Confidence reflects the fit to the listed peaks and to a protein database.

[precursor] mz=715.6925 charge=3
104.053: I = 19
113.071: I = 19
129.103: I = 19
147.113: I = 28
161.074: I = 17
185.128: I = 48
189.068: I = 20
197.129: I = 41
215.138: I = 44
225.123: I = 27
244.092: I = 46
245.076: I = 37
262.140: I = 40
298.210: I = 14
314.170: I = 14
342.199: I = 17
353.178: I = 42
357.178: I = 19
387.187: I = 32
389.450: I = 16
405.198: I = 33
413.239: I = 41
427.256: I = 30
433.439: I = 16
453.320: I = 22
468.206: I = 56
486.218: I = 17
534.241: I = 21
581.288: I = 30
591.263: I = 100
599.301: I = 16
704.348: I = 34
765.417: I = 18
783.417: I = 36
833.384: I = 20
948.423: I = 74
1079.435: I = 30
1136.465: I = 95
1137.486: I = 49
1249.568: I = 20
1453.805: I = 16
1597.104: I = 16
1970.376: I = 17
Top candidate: ELQDIIAILGMDELGEE[Methyl]DK - high, 90%
Mass error: -0.1 ppm
Cleavages seen: 14 of 18
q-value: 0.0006
Species: Bacillus subtilis
Precursor neutral mass: 2144.056 Da
Assignments: 104.05 [imm M], 129.10 [y_1-18], 147.11 [y_1], 161.07 [internal-GM-28], 185.13 [internal-IA], 189.07 [internal-GM], 215.14 [a_2], 225.12 [b_2-18], 244.09 [internal-QD], 245.08 [internal-DE], 262.14 [y_2], 353.18 [b_3-18], 357.18 [internal-LQD], 387.19 [y_3-18], 405.20 [y_3], 413.24 [internal-DIIA], 468.21 [b_4-18], 486.22 [b_4], 534.24 [y_4], 581.29 [b_5-18], 591.26 [y_5], 599.30 [b_5], 704.35 [y_6], 765.42 [b_7-18], 783.42 [b_7], 833.38 [y_7], 948.42 [y_8], 1079.44 [y_9], 1136.47 [y_10], 1249.57 [y_11]

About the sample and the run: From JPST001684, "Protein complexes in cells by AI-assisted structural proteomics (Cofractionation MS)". Sample: Bacillus subtilis subsp. subtilis str. 168. Sample details: strain: 168. Proteolysis: trypsin. Measured on Q Exactive.